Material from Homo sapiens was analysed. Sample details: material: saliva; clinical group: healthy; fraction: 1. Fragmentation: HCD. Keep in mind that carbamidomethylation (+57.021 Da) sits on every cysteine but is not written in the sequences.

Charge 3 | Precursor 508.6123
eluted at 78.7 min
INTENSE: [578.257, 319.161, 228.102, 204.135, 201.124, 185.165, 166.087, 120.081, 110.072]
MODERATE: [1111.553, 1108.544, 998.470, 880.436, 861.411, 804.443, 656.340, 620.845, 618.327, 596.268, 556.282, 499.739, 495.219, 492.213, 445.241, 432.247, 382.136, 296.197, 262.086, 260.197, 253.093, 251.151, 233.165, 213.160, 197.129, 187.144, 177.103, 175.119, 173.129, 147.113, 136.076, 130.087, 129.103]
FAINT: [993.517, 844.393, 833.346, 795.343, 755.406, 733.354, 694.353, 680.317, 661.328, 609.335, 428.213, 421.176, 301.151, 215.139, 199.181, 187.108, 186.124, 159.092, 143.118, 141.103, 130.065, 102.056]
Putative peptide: VLTVLHQDWLN[Deamidated]GK
Est. probability: 99%
Elemental formula: C70H110N18O20 | Precursor error: +0.5 ppm | Explained intensity: 56% | Measured neutral mass: 1522.815 Da | Residues the ladder does not order: V1-L2, T3-V4
What each peak is: y1 at 147.113, y2 at 204.135, y3 at 319.161, y4 at 432.247, y5 at 618.327, y6 at 733.354, y7 at 861.411, y8 at 998.470, y8^2+ at 499.739, y9 at 1111.553, y9^2+ at 556.282, y11^2+ at 656.340, b2 at 213.160, y1-H2O at 129.103, y1-NH3 at 130.087, y2-H2O at 186.124, y2-NH3 at 187.108, y5-NH3^2+ at 301.151, b3-H2O at 296.197, b8-NH3^2+ at 445.241, a2 at 185.165, int TV-CO at 173.129, int LT-CO at 187.144, int LT-H2O at 197.129, int TV at 201.124, int LT at 215.139, int LH at 251.151, immonium H at 110.072, immonium W at 159.092